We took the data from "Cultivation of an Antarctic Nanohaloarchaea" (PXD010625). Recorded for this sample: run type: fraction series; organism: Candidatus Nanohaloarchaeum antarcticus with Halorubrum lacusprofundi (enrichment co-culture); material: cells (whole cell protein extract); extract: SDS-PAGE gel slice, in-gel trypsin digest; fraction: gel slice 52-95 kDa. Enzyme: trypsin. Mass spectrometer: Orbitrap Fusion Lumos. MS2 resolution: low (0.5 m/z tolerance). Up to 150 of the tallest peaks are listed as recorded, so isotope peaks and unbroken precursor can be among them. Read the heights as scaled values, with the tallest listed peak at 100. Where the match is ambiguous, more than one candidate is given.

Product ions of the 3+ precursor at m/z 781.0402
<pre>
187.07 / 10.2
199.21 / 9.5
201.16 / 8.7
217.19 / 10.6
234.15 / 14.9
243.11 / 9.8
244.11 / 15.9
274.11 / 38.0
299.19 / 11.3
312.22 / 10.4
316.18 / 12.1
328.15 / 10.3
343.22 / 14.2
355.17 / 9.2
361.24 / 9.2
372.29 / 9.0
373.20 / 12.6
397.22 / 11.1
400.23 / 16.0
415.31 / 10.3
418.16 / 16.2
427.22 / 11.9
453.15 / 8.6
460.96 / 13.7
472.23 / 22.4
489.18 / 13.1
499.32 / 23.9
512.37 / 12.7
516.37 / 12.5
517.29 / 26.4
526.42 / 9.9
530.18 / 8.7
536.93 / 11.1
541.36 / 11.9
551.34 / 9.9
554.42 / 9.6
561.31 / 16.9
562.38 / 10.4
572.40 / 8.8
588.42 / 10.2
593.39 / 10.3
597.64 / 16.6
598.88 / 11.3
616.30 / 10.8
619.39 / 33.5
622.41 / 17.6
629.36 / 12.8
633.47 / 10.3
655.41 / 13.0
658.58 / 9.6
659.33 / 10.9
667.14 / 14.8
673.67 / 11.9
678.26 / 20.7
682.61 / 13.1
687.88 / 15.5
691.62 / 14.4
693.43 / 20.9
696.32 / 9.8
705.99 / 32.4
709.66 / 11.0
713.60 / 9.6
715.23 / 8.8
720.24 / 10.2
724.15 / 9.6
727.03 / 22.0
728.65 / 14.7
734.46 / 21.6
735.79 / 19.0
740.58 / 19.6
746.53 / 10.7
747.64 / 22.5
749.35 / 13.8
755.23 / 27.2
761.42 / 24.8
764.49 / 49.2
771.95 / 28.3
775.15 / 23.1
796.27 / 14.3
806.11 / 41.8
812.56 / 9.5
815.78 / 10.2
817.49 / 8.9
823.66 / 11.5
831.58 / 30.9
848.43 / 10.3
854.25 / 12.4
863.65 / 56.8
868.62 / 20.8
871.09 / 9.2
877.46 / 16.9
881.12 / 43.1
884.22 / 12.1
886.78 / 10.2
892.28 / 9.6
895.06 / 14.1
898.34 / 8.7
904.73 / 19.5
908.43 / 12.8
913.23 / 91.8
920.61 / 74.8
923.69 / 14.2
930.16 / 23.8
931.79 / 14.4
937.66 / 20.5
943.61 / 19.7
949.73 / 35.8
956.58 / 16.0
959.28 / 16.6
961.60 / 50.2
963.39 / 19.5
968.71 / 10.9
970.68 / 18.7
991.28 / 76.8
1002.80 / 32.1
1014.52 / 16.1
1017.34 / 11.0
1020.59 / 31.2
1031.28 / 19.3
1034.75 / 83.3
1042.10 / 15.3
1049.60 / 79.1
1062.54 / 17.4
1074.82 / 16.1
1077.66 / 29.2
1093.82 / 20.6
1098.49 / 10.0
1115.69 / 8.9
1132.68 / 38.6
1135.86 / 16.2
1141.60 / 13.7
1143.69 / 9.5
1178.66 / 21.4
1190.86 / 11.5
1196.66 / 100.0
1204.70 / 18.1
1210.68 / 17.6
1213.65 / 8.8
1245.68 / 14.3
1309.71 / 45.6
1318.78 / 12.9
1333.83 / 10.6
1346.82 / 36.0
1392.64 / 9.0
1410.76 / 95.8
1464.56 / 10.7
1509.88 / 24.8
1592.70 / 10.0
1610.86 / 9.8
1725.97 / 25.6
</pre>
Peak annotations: 234.15 y2, 619.39 y6, 734.46 y7, 920.61 y9, 1049.60 y10, 1196.66 y11, 1309.71 y12, 1410.76 y13, 705.99 y13 2+, 1509.88 y14, 1610.86 y15, 806.11 y15 2+, 1725.97 y16, 913.23 y17 2+, 991.28 y19 2+, 1034.75 y20 2+, 274.11 b3, 361.24 b4, 418.16 b5, 517.29 b6, 616.30 b7, 217.19 y2-NH3, 343.22 b4-H2O, 400.23 b5-H2O, 499.32 b6-H2O, 1014.52 b11-H2O, 588.42 a7, 863.65 y16 2+ or y8
Suggested sequence: SGESGVVDTVTLM[+15.9949]EGEDGSKLSK 99%
Theoretical neutral mass: 2340.1003 Da
Matched intensity: 36%
Backbone bonds with an ion: 15 of 22
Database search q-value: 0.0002
Order taken from the database: S1-E3, G15-E16, G18-L21, S22-K23